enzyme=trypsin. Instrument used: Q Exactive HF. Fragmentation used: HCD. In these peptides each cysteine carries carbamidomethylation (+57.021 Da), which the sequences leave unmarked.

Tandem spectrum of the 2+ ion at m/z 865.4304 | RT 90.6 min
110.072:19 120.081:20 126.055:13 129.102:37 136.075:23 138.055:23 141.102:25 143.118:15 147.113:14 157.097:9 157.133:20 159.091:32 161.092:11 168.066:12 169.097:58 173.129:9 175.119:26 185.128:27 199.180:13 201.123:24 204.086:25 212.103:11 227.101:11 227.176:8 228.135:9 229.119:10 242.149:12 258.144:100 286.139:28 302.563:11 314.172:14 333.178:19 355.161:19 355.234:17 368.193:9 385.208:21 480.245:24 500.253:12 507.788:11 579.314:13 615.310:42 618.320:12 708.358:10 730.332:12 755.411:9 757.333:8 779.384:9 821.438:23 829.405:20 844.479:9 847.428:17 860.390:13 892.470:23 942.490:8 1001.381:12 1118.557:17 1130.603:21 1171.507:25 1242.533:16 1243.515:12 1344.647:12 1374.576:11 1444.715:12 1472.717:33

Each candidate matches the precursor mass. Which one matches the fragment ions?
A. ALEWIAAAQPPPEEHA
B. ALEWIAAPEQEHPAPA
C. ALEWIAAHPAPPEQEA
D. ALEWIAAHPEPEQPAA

The answer is D, ALEWIAAHPEPEQPAA. Tally of matched b and y ions: 4 for A, 6 for B, 6 for C and 10 for D.

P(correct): 99%
Peak identities: imm. H at 110.072, a2 at 157.133, imm. W at 159.091, y2 at 161.092, b2 at 185.128, y3 at 258.144, b3 at 314.172, int. PEQ at 355.161, y4-H2O at 368.193, b4 at 500.253, b7 at 755.411, b8 at 892.470, b10 at 1118.557, b12 at 1344.647, a13 at 1444.715, b13 at 1472.717